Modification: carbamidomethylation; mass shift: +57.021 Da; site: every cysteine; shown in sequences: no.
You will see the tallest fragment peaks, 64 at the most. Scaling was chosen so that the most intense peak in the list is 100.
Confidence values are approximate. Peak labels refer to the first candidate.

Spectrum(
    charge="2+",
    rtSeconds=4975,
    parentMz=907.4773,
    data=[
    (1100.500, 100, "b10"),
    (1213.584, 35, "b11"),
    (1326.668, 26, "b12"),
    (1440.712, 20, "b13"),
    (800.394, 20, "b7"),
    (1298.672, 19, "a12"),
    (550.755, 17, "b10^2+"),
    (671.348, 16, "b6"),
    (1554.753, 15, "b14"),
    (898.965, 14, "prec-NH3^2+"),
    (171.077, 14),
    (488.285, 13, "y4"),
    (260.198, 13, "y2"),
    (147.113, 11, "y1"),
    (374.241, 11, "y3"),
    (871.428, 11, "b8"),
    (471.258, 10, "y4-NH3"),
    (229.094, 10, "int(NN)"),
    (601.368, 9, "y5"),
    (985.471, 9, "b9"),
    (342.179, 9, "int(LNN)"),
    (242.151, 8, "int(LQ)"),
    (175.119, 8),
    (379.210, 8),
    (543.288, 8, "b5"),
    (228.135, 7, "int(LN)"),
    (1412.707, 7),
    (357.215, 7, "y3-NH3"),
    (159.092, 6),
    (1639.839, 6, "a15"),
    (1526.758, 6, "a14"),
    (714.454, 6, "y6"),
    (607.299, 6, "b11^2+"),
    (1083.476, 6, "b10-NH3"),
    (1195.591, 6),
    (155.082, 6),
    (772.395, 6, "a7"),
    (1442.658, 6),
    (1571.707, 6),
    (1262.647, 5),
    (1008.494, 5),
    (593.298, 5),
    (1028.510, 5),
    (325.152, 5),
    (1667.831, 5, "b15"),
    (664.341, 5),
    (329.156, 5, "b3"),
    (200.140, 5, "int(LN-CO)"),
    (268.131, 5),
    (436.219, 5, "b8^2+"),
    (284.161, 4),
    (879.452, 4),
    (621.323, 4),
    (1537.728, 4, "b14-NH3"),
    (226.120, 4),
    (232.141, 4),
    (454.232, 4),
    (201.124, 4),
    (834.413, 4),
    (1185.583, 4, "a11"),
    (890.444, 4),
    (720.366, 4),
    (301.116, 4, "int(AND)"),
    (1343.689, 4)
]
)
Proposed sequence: GRDTLQEANDILNNLK
Confidence: 98%
Other possibilities: nothing close
Modifications: none | Calculated monoisotopic mass: 1812.9330 Da | Precursor mass error: +3.9 ppm | Intensity explained: 77% | Bonds covered: 12 of 15 | Protein match: Laminin subunit gamma-1 (LAMC1, P11047) | Position in protein: 1356-1371 | Neutral mass: 1812.940 Da | Residues whose order the peaks leave open: G1-D3, T4-L5

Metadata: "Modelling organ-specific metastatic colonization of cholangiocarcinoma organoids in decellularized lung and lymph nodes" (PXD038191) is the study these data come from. The specimen is from Homo sapiens. Sample conditions: material: decellularized lung tissue. Digestion: trypsin. Which instrument and fragmentation? Orbitrap Fusion Lumos and HCD.